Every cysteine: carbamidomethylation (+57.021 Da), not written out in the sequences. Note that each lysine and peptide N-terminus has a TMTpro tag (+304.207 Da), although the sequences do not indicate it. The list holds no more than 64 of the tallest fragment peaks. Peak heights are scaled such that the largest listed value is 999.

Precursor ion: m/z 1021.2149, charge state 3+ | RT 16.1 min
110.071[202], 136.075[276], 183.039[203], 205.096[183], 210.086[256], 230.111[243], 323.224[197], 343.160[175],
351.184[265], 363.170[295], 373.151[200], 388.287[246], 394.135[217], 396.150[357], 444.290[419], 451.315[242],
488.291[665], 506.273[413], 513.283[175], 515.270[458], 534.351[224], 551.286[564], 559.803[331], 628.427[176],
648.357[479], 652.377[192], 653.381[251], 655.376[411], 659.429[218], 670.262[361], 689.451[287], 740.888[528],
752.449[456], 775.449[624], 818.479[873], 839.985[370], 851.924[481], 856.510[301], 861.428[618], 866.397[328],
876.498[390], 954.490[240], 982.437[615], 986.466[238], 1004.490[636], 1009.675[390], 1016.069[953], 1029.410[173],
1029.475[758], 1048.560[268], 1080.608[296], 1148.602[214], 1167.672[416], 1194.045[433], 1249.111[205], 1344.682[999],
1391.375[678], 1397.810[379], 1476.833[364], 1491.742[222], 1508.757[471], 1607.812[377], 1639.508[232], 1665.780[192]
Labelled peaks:
b11-NH3+	1344.682
y6-H2O++	488.291
b4+	775.449
b12+	1508.757
y4+	752.449
b5+	876.498
y10+	1397.810
b13+	1607.812
y7+	1080.608
y3+	653.381
y1+	451.315
b12-NH3+	1491.742
Best candidate: EIIDTNGAGDAFVGGFLSQLVSDK, fairly confident, 85%
Modified residues: only the fixed ones
Molecular formula: C124[13C]14H219N29[15N]4O44
Bond coverage: 9 of 23
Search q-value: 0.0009
Neutral mass: 3060.623 Da
Order not fixed by the main ion series: E1-D4, N6-F12, G15-L17, S18-L20, S22-D23

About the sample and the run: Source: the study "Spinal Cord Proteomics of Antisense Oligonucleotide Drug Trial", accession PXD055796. Organism of origin: Homo sapiens. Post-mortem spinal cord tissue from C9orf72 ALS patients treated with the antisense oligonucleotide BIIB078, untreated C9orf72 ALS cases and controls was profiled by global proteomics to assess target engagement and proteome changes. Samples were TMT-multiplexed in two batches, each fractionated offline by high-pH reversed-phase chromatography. Experimental condition: run type: fraction series; material: spinal cord tissue; extract: high-pH reversed-phase peptide fraction; fraction: 05. Cleaved with trypsin. Which instrument and fragmentation? Orbitrap Astral and HCD.